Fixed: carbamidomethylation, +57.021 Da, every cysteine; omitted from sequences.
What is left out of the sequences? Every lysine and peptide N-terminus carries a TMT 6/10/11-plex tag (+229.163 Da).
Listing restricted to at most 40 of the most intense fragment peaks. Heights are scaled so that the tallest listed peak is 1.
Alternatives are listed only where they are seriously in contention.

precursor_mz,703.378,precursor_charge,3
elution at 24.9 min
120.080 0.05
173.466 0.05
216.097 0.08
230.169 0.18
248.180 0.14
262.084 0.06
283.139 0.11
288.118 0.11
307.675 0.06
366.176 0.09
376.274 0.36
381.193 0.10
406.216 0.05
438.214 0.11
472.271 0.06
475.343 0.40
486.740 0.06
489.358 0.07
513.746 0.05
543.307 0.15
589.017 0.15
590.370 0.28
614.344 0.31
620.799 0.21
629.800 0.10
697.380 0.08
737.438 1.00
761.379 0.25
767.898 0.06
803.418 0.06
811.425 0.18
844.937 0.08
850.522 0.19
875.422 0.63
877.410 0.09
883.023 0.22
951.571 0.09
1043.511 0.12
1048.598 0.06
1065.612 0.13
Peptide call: NQAAM(ox)NPANTIFDVK (99%)
Modifications: oxidation on M5
Elemental formula: C86[13C]8H152N22[15N]2O28S
Monoisotopic mass: 2107.1138 Da
Explained intensity: 71%
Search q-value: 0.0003
From protein: Ribosome-associated molecular chaperone SSB1 (SSB1, G0SCU5)
Precursor neutral mass: 2107.112 Da
Assigned peaks: y_4 at 737.438; b_6 at 875.422; y_2 at 475.343; y_1 at 376.274; b_4 at 614.344; y_3 at 590.370; b_5 at 761.379; y_5 at 850.522; cleaved tag at 230.169; b_6-CH4SO at 811.425; b_3 at 543.307; y_7 at 1065.612; b_8 at 1043.511; int(NPA) at 283.139; y_6 at 951.571; int(NT) at 216.097; precursor-H2O³⁺ at 697.380; int(M(ox)N) at 262.084; b_2 at 472.271; imm. F at 120.080

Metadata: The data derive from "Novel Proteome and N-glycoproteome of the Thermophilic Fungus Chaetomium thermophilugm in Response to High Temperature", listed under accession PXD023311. The sample under study is from Thermochaetoides thermophila. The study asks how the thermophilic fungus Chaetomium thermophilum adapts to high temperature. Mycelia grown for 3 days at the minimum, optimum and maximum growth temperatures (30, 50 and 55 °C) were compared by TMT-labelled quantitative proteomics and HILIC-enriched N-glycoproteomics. Conditions of this sample: strain: CGMCC 3.17990; material: mycelium; medium: CCM medium; time: 3 days growth; temperature: 30, 50 and 55 °C mixed in one TMT set; fraction: 11. Protease used: trypsin. Instrument used: Q Exactive Plus. Fragmentation used: HCD.